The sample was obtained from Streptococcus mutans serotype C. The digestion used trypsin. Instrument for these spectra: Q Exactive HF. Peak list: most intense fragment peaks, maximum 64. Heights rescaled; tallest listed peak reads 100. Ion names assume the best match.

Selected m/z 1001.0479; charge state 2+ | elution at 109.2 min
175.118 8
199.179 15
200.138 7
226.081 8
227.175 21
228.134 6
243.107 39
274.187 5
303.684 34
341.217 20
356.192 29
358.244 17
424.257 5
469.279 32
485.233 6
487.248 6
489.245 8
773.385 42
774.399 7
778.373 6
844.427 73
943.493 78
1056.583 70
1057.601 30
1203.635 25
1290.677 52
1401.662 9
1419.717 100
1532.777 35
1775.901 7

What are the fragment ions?
1419.717 → y13
943.493 → y9
844.427 → y8
1056.583 → y10
1290.677 → y12
773.385 → y7
243.107 → int. NQ
469.279 → b4
356.192 → int. LNQ
1203.635 → y11
227.175 → b2
341.217 → b3
199.179 → a2
489.245 → y4
175.118 → y1
200.138 → int. LN-CO
485.233 → int. NQIE
228.134 → int. LN

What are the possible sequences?
ILNQIESFIVAGNLANER
Conf.: 0.90

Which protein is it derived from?
CCA-adding enzyme (cca, Q8DUL8), residues 372 to 389.

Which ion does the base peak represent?
m/z 1419.717 is assigned as y13, that is, the last 13 residues (ESFIVAGNLANER), charge 1+.

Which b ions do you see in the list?
b2, b3 and b4.

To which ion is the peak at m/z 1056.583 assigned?
Ion y10 is the peak at m/z 1056.583: the last 10 residues (IVAGNLANER), charge 1+.